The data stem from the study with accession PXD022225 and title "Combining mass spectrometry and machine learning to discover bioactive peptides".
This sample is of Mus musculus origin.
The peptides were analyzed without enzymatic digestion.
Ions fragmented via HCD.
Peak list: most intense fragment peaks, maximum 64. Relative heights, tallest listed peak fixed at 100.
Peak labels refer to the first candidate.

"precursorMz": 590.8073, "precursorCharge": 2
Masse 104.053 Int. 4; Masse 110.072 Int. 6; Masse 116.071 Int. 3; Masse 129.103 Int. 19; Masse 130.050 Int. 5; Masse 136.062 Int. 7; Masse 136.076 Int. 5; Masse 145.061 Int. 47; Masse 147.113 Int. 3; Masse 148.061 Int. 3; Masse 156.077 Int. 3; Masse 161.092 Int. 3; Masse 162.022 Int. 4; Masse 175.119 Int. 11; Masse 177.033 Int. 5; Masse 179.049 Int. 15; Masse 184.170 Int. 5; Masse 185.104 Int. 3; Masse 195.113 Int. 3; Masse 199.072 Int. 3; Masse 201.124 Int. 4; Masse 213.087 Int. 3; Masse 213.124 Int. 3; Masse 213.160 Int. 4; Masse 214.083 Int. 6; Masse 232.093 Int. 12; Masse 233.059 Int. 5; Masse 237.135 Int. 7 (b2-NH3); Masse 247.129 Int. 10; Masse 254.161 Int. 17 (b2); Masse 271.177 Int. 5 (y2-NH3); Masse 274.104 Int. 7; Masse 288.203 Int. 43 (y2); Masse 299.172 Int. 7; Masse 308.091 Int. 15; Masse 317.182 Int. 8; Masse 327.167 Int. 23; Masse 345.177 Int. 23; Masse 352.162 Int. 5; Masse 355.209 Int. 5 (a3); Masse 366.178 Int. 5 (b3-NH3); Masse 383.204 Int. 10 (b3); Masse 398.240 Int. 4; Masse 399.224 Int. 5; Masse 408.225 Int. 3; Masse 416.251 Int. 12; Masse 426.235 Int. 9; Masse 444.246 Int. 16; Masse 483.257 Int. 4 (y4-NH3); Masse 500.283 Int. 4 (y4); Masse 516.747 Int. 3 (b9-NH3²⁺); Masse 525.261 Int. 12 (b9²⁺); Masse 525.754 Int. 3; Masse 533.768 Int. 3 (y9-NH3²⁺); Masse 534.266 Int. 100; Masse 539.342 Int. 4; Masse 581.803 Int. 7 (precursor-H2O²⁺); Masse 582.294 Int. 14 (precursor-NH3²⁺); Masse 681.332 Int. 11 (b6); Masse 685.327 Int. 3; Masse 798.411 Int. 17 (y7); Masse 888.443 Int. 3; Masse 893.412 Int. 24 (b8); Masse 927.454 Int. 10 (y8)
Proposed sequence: PREPSNPDRL (confident)
Intensity explained: 31%
Cleavages seen: 5 of 9
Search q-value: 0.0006
Protein: Eukaryotic translation initiation factor 4B (Eif4b, Q8BGD9)
Precursor neutral mass: 1179.600 Da